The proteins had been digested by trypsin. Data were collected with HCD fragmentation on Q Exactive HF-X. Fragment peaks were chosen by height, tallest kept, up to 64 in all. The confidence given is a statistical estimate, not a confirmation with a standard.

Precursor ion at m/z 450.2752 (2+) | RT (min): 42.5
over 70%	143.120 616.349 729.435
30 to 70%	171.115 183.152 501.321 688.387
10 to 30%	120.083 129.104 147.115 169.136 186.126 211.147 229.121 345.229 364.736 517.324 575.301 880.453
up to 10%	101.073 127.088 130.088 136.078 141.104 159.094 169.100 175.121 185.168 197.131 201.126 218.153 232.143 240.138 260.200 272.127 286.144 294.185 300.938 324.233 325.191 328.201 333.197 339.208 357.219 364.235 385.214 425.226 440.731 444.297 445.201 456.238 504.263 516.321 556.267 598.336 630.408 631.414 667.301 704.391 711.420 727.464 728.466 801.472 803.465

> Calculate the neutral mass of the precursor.
Take the m/z, subtract 1.00728, multiply what remains by 2, and you get 898.536 Da.

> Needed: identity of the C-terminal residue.
R, that is, arginine.

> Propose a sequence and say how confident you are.
AVIDGVIGR
Assignment confidence: 99%
Other candidates: none

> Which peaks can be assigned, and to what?
a2: 143.12
b2: 171.12
y1: 175.12
ID-CO internal: 201.13
ID internal: 229.12
y2: 232.14
DGV internal: 272.13
IDG internal: 286.14
y3-NH3: 328.20
y3: 345.23
VIDG internal: 385.21
y4: 444.30
y5: 501.32
y6-H2O: 598.34
y6: 616.35
y7-H2O: 711.42
y7: 729.44

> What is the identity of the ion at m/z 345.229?
The peak at m/z 345.229 is the ion y3, which here means the last 3 residues (IGR), charge 1+.

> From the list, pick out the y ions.
y1, y2, y3, y4, y5, y6 and y7.

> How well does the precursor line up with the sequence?
The mass error is +13.6 ppm, as the calculated m/z is 450.2691.

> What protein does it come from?
Acyltransferase family protein (RAK27_05825, A0AAW9K1D4, Carnobacterium maltaromaticum), residues 495 to 503.